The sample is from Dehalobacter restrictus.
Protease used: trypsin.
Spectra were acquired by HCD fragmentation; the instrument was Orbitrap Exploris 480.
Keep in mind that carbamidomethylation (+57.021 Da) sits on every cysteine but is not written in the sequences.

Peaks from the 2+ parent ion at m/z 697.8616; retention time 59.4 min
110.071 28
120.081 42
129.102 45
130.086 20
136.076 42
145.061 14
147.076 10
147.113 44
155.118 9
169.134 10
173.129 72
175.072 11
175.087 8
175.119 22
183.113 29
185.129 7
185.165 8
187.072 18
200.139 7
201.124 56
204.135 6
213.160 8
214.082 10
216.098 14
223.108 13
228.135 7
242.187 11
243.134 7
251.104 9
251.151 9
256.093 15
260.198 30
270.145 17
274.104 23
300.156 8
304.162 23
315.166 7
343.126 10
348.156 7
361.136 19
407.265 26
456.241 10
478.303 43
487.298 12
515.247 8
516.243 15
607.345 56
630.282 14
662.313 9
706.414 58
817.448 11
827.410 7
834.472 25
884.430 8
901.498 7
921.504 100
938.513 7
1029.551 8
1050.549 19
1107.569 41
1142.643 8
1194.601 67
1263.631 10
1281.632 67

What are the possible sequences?
ISSGESQVEAFLK
How sure: confident, 99%

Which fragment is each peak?
imm F (120.081) | y1-H2O (129.102) | y1-NH3 (130.086) | int. SG (145.061) | int. SS-CO (147.076) | y1 (147.113) | a2 (173.129) | int. SS (175.072) | b2-H2O (183.113) | int. GE (187.072) | int. QV-CO (200.139) | b2 (201.124) | int. SQ (216.098) | int. QV (228.135) | y2-H2O (242.187) | int. SGE-H2O (256.093) | y2 (260.198) | b3-H2O (270.145) | int. SGE (274.104) | int. VEA (300.156) | int. SQV (315.166) | int. EAF (348.156) | int. SSGE (361.136) | y3 (407.265) | y4 (478.303) | y5 (607.345) | y6 (706.414) | y7-NH3 (817.448) | y7 (834.472) | y8 (921.504) | y9 (1050.549) | y10 (1107.569) | y11 (1194.601) | y12-H2O (1263.631) | y12 (1281.632)

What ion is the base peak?
That peak, m/z 921.504, is y8: the last 8 residues (SQVEAFLK), charge 1+.

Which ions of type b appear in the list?
b2.

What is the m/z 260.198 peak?
The ion y2 gives the peak at m/z 260.198; it corresponds to the last 2 residues (LK), charge 1+.